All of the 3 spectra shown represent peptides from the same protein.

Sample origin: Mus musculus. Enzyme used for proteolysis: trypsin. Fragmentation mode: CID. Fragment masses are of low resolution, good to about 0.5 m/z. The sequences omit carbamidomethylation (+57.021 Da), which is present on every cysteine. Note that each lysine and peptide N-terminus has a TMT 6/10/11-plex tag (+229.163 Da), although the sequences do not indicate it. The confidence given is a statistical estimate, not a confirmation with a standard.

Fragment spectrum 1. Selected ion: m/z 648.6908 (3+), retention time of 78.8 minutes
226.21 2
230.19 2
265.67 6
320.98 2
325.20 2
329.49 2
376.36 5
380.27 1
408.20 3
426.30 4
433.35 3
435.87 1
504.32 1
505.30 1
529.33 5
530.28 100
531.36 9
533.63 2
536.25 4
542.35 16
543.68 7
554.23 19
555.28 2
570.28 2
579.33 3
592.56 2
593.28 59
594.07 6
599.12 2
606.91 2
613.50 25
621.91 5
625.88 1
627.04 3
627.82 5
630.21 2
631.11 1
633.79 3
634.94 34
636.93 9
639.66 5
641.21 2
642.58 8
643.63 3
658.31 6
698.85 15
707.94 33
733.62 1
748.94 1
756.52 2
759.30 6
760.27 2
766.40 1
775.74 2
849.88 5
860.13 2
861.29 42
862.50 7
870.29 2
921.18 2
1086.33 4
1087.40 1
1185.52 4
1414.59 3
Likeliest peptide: MADSGGLPQVTQPGK
ID confidence: near certain, 99%
Assigned peaks: y3 2+ at 265.67; y1 at 376.36; y2 at 433.35; b3-H2O at 529.33; y3 at 530.28; y3 13C at 531.36; y8 2+ at 542.35; b9 2+ at 543.68; b10 2+ at 593.28; b11-H2O 2+ at 634.94; y4-NH3 at 641.21; y4 at 658.31; b12-H2O 2+ at 698.85; b12 2+ at 707.94; y5 at 759.30; y5 13C at 760.27; b7 at 861.29; b9 at 1086.33; b9 13C at 1087.40; b10 at 1185.52; b12 at 1414.59

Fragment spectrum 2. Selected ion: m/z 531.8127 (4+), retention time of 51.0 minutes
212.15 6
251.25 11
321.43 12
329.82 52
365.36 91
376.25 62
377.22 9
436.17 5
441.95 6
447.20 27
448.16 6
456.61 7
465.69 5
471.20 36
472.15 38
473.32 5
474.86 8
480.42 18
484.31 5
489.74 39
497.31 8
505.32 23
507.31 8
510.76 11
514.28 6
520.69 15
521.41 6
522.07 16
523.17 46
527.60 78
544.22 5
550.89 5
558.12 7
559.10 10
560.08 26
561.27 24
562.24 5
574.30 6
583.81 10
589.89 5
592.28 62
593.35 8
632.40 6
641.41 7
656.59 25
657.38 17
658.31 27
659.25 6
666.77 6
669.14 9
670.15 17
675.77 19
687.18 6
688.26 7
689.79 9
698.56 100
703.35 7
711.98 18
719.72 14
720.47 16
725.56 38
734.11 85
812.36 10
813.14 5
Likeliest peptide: RDLDINRPGTVPNAK
ID confidence: near certain, 99%
Assigned peaks: b2 2+ at 251.25; y4 2+ at 329.82; b4 2+ at 365.36; y1 at 376.25; y1 13C at 377.22; y2 at 447.20; y2 13C at 448.16; b11 3+ at 489.74; b12 3+ at 522.07; precursor-H2O 4+ at 527.60; y3-NH3 at 544.22; b13 3+ at 560.08; b14 3+ at 583.81; y4 at 658.31; y4 13C at 659.25; y11 2+ at 698.56; b11 2+ at 734.11; y13 2+ at 812.36

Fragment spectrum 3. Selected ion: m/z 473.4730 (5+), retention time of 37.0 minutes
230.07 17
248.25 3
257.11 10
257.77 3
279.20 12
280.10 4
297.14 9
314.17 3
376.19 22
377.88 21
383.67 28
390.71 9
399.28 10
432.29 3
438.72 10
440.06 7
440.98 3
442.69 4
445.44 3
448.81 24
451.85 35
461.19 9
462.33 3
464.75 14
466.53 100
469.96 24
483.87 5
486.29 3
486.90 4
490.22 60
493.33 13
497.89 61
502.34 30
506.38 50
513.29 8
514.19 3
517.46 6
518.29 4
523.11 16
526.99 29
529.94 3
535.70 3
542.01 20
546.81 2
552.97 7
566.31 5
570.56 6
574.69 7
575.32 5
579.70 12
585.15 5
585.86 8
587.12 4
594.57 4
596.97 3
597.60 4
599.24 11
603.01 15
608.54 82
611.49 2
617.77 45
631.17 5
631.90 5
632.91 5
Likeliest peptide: GNRPAILTYHDVGLNHK
ID confidence: near certain, 99%
Assigned peaks: b3 2+ at 279.20; y1 at 376.19; y5 2+ at 399.28; y6 2+ at 448.81; b10 3+ at 451.85; precursor-H2O 5+ at 469.96; b11 3+ at 490.22; y7 2+ at 506.38; y2 at 513.29; y2 13C at 514.19; b8 2+ at 526.99; b9 2+ at 608.54; b15 3+ at 617.77

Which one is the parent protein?
Protein NDRG4 (Ndrg4, Q8BTG7).

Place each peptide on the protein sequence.
GNRPAILTYHDVGLNHK (28-44), RDLDINRPGTVPNAK (209-223), MADSGGLPQVTQPGK (260-274).

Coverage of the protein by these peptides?
47 out of 352 residues (13%).